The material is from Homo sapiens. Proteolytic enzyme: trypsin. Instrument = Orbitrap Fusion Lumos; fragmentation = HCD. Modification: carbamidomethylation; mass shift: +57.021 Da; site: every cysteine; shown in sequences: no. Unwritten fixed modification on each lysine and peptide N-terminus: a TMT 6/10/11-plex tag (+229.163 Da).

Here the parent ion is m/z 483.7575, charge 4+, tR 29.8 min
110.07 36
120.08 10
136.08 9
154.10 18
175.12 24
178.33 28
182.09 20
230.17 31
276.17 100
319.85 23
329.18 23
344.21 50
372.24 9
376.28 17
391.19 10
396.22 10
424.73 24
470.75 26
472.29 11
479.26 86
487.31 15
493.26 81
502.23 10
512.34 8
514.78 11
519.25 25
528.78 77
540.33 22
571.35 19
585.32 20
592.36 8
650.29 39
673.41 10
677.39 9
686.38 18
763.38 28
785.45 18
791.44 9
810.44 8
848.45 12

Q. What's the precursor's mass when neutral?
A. 1931.001 Da, i.e. (m/z − 1.00728) × 4.

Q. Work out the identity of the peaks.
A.
110.07,Imm-H
175.12,y1
230.17,whole tag
276.17,y2
329.18,b7+++
344.21,b1
391.19,y3
396.22,b5++
424.73,b6++
493.26,b7++
502.23,y4-NH3
512.34,a3
519.25,y4
528.78,b8++
540.33,b3
585.32,b9++
650.29,y5
677.39,b4
763.38,y6
791.44,b5
848.45,b6

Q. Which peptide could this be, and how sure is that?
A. NPVHNGHALLMQDTR - near certain, 99%

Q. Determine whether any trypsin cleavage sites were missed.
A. No missed cleavages.

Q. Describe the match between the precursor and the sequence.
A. The calculated value is m/z 483.7572, and the resulting error is +0.5 ppm.

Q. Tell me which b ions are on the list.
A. b1, b3, b4, b5, b6, b7, b8 and b9.

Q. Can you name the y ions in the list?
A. y1, y2, y3, y4, y5 and y6.